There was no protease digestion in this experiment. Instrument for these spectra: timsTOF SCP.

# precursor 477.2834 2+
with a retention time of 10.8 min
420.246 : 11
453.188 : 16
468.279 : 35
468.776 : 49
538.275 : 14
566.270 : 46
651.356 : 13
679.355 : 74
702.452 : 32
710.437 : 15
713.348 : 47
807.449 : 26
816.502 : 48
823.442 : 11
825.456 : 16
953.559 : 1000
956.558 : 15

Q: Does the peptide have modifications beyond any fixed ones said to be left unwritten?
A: Modifications to report: none.

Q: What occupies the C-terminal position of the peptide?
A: Lysine, symbol K.

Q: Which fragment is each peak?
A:
702.452	y6
816.502	y7 +N
453.188	b4
566.270	b5 +I
679.355	b6 +I
807.449	b7 +K
538.275	a5
651.356	a6
468.279	parent-H2O++
953.559	parent

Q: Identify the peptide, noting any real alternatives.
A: HNSNIIKK
Match confidence: 0.99

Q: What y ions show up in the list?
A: y6 and y7.

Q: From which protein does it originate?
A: TATA element modulatory factor (TMF1, P82094), residues 571 to 578.

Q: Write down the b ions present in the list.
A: b4, b5, b6 and b7.

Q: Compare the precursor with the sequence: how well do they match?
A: The calculated m/z comes out at 477.2800, for an error of +7.2 ppm.